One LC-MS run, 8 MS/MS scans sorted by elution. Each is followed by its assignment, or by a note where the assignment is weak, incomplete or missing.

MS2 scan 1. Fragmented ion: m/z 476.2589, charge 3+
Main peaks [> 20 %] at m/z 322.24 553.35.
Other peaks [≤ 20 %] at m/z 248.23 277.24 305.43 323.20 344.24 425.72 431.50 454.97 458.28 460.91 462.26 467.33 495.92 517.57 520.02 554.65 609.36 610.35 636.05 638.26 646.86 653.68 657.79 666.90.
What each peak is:
y2 +FR: 322.24
b6^2+: 431.50
b8^2+ +ED: 553.35
Likeliest peptide: [+229.1629]-SRPPPPEDFR (0.60)
Observed mass: 1425.755 Da

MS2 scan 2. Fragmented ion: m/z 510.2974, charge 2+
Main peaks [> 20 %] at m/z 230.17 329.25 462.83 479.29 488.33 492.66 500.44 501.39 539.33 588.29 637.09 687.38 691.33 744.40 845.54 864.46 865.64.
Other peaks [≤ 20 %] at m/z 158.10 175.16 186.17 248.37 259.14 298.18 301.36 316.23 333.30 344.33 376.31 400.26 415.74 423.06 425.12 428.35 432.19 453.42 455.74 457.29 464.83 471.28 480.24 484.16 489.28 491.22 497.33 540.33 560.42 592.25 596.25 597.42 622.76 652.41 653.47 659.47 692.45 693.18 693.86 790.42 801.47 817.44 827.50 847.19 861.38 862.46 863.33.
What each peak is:
y1 +R: 175.16
y3 +GT: 333.30
y4 +V: 432.19
y5 +C[+57.0215]: 592.25
y6 +V: 691.33
b1 +[+229.1629]-V: 329.25
b2 +V: 428.35
b3 +C[+57.0215]: 588.29
b4 +V: 687.38
b5 +G: 744.40
b6 +T: 845.54
y1-NH3: 158.10
y2-NH3: 259.14
y3-NH3: 316.23
b6-H2O: 827.50
a1: 301.36
a2: 400.26
a3: 560.42
a4: 659.47
a6: 817.44
parent-H2O^2+: 501.39
y6 13C: 692.45
Likeliest peptide: [+229.1629]-VVC[+57.0215]VGTR (0.99)
Chemical formula: C40[13C]4H79N12[15N]O12S | Calculated mass: 1018.5796 Da | Share of listed intensity explained: 35% | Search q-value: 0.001 | Observed mass: 1018.580 Da

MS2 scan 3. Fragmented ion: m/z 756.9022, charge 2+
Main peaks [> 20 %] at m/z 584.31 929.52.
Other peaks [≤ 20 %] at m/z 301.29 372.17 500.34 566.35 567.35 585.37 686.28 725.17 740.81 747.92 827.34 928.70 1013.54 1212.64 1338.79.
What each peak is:
y6: 584.31
b1 +[+229.1629]-A: 301.29
b3 +AQ: 500.34
b5 +GE: 686.28
b8 +GAD: 929.52
b13: 1338.79
y6-H2O: 566.35
parent-H2O^2+: 747.92
y6 13C: 585.37
Likeliest peptide: [+229.1629]-AAQGEGADPGALAR (0.90)
Chemical formula: C60[13C]4H106N19[15N]O22 | Calculated mass: 1511.7895 Da | Share of listed intensity explained: 95% | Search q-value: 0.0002 | Observed mass: 1511.790 Da

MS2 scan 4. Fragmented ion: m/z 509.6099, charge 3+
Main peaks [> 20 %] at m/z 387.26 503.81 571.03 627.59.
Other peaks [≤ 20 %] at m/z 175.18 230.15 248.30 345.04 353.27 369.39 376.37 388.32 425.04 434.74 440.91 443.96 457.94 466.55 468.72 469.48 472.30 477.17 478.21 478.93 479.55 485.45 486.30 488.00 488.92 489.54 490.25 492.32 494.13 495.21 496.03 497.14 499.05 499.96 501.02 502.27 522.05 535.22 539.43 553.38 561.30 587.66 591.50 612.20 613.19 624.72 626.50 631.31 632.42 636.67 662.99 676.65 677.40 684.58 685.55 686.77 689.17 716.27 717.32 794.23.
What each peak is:
y1 +R: 175.18
y3 +LV: 387.26
y4 +D: 502.27
y5 +E: 631.31
b8^2+: 627.59
b9^2+ +V: 676.65
b7^2+ or y9^2+: 571.03
parent-H2O^3+: 503.81
y3 13C: 388.32
y5 13C: 632.42
Likeliest peptide: [+229.1629]-RPSYYEDLVR (0.98)
Chemical formula: C66[13C]4H108N17[15N]O20 | Calculated mass: 1525.8092 Da | Share of listed intensity explained: 53% | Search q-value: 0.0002 | Observed mass: 1525.808 Da

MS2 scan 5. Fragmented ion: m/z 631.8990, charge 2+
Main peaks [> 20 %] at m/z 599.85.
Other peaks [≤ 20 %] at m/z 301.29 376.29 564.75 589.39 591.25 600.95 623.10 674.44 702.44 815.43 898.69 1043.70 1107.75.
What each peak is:
y1 +K[+229.1629]: 376.29
y3 +NV: 589.39
y4 +L: 702.44
b4: 674.44
parent-H2O^2+: 623.10
Likeliest peptide: [+229.1629]-AM[+15.9949]ILNVK[+229.1629] (0.90)
Chemical formula: C51[13C]8H105N11[15N]2O14S | Calculated mass: 1261.7834 Da | Share of listed intensity explained: 7% | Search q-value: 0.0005 | Observed mass: 1261.783 Da

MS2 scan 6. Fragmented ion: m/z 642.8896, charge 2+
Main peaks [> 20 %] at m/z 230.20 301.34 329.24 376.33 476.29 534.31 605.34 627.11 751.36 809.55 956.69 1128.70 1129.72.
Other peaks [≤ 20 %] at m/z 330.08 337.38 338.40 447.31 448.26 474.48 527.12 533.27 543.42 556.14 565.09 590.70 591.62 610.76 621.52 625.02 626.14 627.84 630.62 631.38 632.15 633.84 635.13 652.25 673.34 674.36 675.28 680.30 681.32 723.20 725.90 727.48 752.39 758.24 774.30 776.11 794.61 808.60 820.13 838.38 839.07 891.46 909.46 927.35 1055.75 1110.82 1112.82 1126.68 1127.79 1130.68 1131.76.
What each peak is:
y1 +K[+229.1629]: 376.33
y2 +A: 447.31
y3 +S: 534.31
y4 +A: 605.34
y5 +F: 752.39
y6 +G: 809.55
y7 +F: 956.69
b1 +[+229.1629]-V: 329.24
b2 +F: 476.29
b3 +G: 533.27
b4 +F: 680.30
b5 +A: 751.36
b6 +S: 838.38
b7 +A: 909.46
b7-H2O: 891.46
a1: 301.34
parent-H2O^2+: 633.84
b4 13C: 681.32
Likeliest peptide: [+229.1629]-VFGFASAK[+229.1629] (0.99)
Chemical formula: C56[13C]8H99N11[15N]2O14 | Calculated mass: 1283.7644 Da | Share of listed intensity explained: 55% | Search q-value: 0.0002 | Observed mass: 1283.765 Da

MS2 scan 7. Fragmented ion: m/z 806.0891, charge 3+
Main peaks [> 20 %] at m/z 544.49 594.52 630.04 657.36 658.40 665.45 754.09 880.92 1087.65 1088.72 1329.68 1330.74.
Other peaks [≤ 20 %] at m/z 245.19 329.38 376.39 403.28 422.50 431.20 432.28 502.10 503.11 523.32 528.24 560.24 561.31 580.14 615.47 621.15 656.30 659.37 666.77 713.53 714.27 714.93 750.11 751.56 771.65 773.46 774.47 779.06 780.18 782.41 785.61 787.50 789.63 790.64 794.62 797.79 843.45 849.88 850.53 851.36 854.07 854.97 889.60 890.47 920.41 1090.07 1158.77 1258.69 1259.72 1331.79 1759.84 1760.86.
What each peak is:
y1 +K[+229.1629]: 376.39
y3 +PS: 560.24
y4 +P: 657.36
y4^2+: 329.38
y5 +W: 843.45
y5^2+: 422.50
y7 +PF: 1087.65
y7^2+: 544.49
y8 +A: 1158.77
y8^2+: 580.14
y9^2+ +A: 615.47
y14: 1760.86
b3 +[+229.1629]-QAV: 528.24
b9^2+: 594.52
b10 +A: 1258.69
b10^2+: 630.04
b11 +A: 1329.68
b11^2+: 665.45
b13^2+ +PF: 787.50
b14 +W: 1759.84
y14^2+ or b14^2+: 880.92
y3 13C: 561.31
y4 13C: 658.40
b11 13C: 1330.74
Likeliest peptide: [+229.1629]-QAVQDC[+57.0215]ANAAAPFWPPSK[+229.1629] (0.99)
Chemical formula: C103[13C]8H168N26[15N]2O30S | Calculated mass: 2415.2411 Da | Share of listed intensity explained: 69% | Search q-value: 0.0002 | Observed mass: 2415.245 Da

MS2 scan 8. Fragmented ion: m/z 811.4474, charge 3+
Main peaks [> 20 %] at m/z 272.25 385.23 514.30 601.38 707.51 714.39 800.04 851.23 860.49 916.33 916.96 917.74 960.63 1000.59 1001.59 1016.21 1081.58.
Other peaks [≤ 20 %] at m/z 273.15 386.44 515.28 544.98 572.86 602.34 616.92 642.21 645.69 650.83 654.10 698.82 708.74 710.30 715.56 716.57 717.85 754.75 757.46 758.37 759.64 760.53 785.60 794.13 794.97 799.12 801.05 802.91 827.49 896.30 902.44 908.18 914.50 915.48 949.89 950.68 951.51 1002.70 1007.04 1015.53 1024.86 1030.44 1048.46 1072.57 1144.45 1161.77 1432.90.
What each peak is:
y2 +PR: 272.25
y3 +L: 385.23
y4 +E: 514.30
y5 +S: 601.38
y6 +I: 714.39
y7 +L: 827.49
y8 +S: 914.50
y9 +S: 1001.59
y14: 1432.90
b4: 757.46
b7 +SGV: 1000.59
b9^2+ +SG: 572.86
b16^2+: 916.96
b18^2+ +SE: 1024.86
b19^2+ +L: 1081.58
b11-H2O^2+: 650.83
b12-H2O^2+: 707.51
b15-H2O^2+: 851.23
b18-H2O^2+: 1015.53
b17-H2O^2+ or b17-NH3^2+: 951.51
b19-H2O^2+ or b19-NH3^2+: 1072.57
y4 13C: 515.28
y5 13C: 602.34
y6 13C: 715.56
y9 13C: 1002.70
Likeliest peptide: [+229.1629]-IWDISGVSGSSLSSLISELPR (0.99)
Chemical formula: C105[13C]4H179N26[15N]O35 | Calculated mass: 2431.3161 Da | Share of listed intensity explained: 62% | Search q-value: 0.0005 | Observed mass: 2431.320 Da

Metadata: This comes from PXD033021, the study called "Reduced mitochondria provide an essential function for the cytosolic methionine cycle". Origin (species): Paratrimastix pyriformis. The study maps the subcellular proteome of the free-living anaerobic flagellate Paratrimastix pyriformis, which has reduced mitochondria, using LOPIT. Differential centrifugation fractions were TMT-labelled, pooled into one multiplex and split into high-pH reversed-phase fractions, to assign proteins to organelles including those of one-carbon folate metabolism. The sample: material: cells; tmt channels: differential centrifugation subcellular fractions (LOPIT). Digested with trypsin. MS/MS on Orbitrap Fusion, fragmentation by CID. Expect fragment mass errors of up to 0.5 m/z.